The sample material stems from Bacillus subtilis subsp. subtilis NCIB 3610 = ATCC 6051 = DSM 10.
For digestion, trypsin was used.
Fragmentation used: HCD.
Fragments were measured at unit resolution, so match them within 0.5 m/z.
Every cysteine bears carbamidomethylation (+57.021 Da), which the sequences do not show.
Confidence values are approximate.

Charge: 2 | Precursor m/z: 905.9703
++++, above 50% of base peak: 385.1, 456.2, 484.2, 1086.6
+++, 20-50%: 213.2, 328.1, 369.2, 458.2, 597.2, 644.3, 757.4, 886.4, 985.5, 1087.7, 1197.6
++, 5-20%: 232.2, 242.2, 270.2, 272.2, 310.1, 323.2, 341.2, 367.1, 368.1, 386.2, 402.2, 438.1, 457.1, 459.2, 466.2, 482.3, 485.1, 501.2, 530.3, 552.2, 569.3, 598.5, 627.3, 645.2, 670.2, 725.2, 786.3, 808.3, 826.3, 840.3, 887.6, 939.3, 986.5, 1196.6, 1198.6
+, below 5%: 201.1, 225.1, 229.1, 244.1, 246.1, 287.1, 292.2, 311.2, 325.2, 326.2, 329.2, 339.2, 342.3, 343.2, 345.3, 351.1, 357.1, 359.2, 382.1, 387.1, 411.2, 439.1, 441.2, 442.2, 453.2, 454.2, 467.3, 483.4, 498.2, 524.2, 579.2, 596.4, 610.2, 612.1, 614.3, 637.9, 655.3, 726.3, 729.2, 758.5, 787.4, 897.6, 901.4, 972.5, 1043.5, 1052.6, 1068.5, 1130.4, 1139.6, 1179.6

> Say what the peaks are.
232.2 is y2 +GR, 345.3 is y3 +I, 402.2 is y4 +G, 459.2 is y5 +G, 530.3 is y6 +A, 644.3 is y7 +N, 757.4 is y8 +I, 886.4 is y9 +E, 985.5 is y10 +V, 1086.6 is y11 +T, 213.2 is b2 +DP, 328.1 is b3 +D, 385.1 is b4 +G, 484.2 is b5 +V, 597.2 is b6 +I, 725.2 is b7 +Q, 826.3 is b8 +T, 627.3 is y7-NH3, 1068.5 is y11-H2O, 1196.6 is y12-H2O, 1197.6 is y12-NH3, 310.1 is b3-H2O, 367.1 is b4-H2O, 466.2 is b5-H2O, 579.2 is b6-H2O, 808.3 is b8-H2O, 357.1 is a4, 456.2 is a5, 569.3 is a6, 1139.6 is a11, 386.2 is b4 M+1, 467.3 is b5-H2O M+1, 485.1 is b5 M+1, 645.2 is y7 M+1, 726.3 is b7 M+1, 758.5 is y8 M+1, 887.6 is y9 M+1, 986.5 is y10 M+1, 1087.7 is y11 M+1, 1198.6 is y12-NH3 M+1

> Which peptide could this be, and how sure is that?
DPDGVIQTVEINAGGIGR (0.99)

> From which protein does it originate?
Alkyl hydroperoxide reductase C (ahpC, P80239), residues 126 to 143.